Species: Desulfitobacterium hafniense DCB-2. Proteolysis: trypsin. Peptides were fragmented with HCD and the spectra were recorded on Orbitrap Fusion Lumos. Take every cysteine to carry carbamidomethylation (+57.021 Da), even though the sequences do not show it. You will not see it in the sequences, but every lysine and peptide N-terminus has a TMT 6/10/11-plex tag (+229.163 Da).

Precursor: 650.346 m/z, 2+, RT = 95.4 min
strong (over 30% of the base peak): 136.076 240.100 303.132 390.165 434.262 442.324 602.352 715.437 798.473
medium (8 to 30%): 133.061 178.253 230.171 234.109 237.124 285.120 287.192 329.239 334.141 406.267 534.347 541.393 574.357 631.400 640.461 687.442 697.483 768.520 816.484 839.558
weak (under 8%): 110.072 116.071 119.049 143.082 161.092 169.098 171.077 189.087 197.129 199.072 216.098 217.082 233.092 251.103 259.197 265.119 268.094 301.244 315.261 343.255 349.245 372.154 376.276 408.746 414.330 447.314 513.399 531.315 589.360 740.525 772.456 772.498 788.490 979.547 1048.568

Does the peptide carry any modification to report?
No modification to report.

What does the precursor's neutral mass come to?
The m/z less the proton mass (1.00728), all multiplied by 2, is 1298.677 Da.

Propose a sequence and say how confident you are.
GFPAITYSTN
Probability correct: 0.99

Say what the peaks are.
133.061 y1; 136.076 immonium Y; 161.092 internal ST-CO; 169.098 internal PA; 171.077 internal ST-H2O; 189.087 internal ST; 216.098 y2-H2O; 217.082 y2-NH3; 230.171 tag ion; 233.092 internal YS-H2O; 234.109 y2; 237.124 internal TY-CO; 251.103 internal YS; 259.197 a1; 265.119 internal TY; 287.192 b1; 303.132 y3-H2O; 406.267 a2; 434.262 b2; 531.315 b3; 574.357 a4; 602.352 b4; 687.442 a5; 715.437 b5; 788.490 a6; 798.473 b6-H2O; 816.484 b6; 979.547 b7; 1048.568 b8-H2O